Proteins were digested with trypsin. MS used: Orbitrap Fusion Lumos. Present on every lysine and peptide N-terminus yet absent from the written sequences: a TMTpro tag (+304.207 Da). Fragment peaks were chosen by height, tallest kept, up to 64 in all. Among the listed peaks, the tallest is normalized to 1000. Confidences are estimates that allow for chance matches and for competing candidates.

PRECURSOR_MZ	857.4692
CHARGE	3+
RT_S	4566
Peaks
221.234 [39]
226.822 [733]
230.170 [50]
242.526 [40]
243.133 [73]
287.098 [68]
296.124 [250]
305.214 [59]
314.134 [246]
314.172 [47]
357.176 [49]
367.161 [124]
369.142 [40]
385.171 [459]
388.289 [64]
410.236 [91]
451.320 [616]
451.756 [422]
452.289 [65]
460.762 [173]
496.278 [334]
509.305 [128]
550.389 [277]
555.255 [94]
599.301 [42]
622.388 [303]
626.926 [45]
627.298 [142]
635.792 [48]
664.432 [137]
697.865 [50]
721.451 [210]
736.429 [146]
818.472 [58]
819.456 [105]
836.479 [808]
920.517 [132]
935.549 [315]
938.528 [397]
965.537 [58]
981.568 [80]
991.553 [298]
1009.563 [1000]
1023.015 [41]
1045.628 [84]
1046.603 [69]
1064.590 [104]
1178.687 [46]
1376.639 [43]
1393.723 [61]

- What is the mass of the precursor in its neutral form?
  A neutral mass of 2569.386 Da follows from (m/z − 1.00728) × 3.

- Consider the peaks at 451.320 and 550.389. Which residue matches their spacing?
  They sit 99.069 apart, and that matches valine (V) (residue mass 99.068).

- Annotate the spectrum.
  451.320,y1 +K
550.389,y2 +V
664.432,y3 +N
721.451,y4 +G
836.479,y5 +N[Deamidated]
935.549,y6 +V
1064.590,y7 +E
509.305,b2 +FG
622.388,b3 +I
736.429,b4 +N
938.528,b6 +TT
1009.563,b7 +A
1393.723,b11
920.517,b6-H2O
991.553,b7-H2O
981.568,a7
243.133,internal-LE
287.098,internal-N[Deamidated]GN
296.124,internal-PSE-H2O
314.134,internal-PSE
314.172,internal-EAL
357.176,internal-TAPS
385.171,internal-APSE
627.298,internal-PSEALE
305.214,intact tag

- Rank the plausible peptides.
  FGINTTAPSEALEVN[Deamidated]GNVK
P(correct): 0.99

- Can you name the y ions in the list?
  y1, y2, y3, y4, y5, y6 and y7.

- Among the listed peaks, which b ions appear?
  b2, b3, b4, b6, b7 and b11.